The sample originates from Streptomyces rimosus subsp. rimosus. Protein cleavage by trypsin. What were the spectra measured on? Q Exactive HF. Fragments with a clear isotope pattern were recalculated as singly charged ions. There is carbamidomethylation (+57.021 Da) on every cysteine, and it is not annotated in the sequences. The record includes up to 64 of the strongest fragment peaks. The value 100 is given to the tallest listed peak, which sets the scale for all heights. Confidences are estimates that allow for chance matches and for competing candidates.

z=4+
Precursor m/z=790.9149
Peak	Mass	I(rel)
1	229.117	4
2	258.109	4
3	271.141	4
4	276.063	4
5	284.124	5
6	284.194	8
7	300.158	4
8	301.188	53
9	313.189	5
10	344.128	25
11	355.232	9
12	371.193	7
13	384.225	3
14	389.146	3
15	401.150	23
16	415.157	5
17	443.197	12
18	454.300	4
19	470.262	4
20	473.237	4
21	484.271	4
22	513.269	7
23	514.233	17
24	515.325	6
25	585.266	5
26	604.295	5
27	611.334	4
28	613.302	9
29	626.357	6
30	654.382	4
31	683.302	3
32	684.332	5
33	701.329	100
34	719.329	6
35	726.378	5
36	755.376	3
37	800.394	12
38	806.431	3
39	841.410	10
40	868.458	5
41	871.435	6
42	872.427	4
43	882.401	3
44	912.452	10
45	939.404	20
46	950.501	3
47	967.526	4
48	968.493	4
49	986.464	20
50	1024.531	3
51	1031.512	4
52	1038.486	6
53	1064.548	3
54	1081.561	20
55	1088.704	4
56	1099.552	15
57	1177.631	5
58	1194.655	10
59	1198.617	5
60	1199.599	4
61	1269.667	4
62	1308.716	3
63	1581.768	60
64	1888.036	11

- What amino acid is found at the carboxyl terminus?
  Lysine, symbol K.

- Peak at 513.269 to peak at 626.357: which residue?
  A difference of 113.088 is observed; it matches leucine or isoleucine (L/I), residue mass 113.084.

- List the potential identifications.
    GAALAEIANGVGGLLAAPMDVAVLDAVPMGDPGK - confident

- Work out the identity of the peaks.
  [(301.188, "y3"), (473.237, "y5"), (701.329, "y7"), (800.394, "y8"), (871.435, "y9"), (986.464, "y10"), (1099.552, "y11"), (1198.617, "y12"), (1269.667, "y13"), (313.189, "b4"), (384.225, "b5"), (513.269, "b6"), (626.357, "b7"), (868.458, "b10"), (967.526, "b11"), (1024.531, "b12"), (1081.561, "b13"), (1194.655, "b14"), (950.501, "b11-NH3"), (1064.548, "b13-NH3"), (1177.631, "b14-NH3"), (229.117, "internal-LD"), (271.141, "internal-NGV"), (300.158, "internal-LDA"), (344.128, "internal-PMD"), (401.150, "internal-PMGD"), (443.197, "internal-PMDV"), (514.233, "internal-PMDVA"), (613.302, "internal-PMDVAV")]